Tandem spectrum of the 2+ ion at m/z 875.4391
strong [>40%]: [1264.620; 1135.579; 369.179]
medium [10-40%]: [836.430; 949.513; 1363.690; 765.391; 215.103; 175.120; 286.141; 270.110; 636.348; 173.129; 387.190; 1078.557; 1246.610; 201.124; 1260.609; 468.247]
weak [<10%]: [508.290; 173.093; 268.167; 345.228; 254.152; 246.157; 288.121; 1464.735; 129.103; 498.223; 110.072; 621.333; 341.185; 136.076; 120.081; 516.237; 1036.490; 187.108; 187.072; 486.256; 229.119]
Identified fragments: 136.08 -> Y immonium, 173.09 -> internal AT, 173.13 -> internal TV-CO, 175.12 -> y1, 187.07 -> internal DA, 187.11 -> a2, 201.12 -> internal TV, 215.10 -> b2, 229.12 -> internal VE, 270.11 -> internal DAT-H2O, 286.14 -> b3, 288.12 -> internal DAT, 345.23 -> y3, 369.18 -> b4-H2O, 387.19 -> b4, 468.25 -> b5-H2O, 486.26 -> b5, 508.29 -> y4, 636.35 -> y5, 765.39 -> y6, 836.43 -> y7, 949.51 -> y8, 1078.56 -> y9, 1135.58 -> y10, 1246.61 -> y11-H2O, 1264.62 -> y11, 1363.69 -> y12, 1464.74 -> y13
Top hit: VDATVEGELAEQYAVR (confidence 99%)
Calculated mass: 1748.8581 Da
Precursor mass error: +3.2 ppm
Species: Drosophila melanogaster
Neutral mass: 1748.864 Da
Order not fixed by the main ion series: V1-D2, A14-V15

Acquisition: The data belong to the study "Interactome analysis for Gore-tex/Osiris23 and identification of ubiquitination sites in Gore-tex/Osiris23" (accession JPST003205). Sample organism: Drosophila melanogaster. Conditions of this sample: strain: Schneider 2 (S2) cells; material: cultured cells; medium: Sf-900II serum-free medium. Digest: trypsin.